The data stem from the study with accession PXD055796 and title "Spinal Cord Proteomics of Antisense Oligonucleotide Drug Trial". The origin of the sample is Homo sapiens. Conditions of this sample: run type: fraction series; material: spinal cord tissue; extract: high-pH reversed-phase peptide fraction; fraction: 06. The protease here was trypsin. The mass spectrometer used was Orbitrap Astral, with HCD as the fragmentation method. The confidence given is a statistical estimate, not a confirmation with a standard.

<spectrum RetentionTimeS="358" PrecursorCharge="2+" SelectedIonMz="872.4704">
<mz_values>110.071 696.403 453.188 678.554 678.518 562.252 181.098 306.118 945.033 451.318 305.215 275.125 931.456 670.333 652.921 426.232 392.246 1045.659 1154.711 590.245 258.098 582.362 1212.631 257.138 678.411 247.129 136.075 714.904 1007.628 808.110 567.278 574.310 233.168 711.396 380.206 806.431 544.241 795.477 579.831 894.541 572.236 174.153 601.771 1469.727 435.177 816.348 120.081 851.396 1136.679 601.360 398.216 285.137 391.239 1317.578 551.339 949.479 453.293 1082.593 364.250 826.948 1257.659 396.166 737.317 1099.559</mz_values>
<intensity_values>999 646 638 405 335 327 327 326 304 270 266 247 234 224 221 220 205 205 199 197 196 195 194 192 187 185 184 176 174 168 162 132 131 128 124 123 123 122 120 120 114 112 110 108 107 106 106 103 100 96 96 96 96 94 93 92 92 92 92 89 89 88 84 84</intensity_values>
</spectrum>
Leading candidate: EWHHFLVVNMK(tmtpro) [0.99]
Modified residues: a TMTpro tag on K11
Molecular formula: C76[13C]7H123N19[15N]2O18S
Theoretical neutral mass: 1742.9251 Da
Explained intensity: 42%
Measured neutral mass: 1742.926 Da
Matched peaks: 110.071 [imm(H)], 120.081 [imm(F)], 305.215 [tag ion], 398.216 [int HFL], 435.177 [b3-H2O], 451.318 [y1], 453.188 [b3], 562.252 [a4], 572.236 [b4-H2O], 582.362 [y2], 590.245 [b4], 696.403 [y3], 714.904 [y9 2+], 737.317 [b5], 795.477 [y4], 894.541 [y5], 931.456 [b7-H2O], 949.479 [b7], 1007.628 [y6], 1154.711 [y7]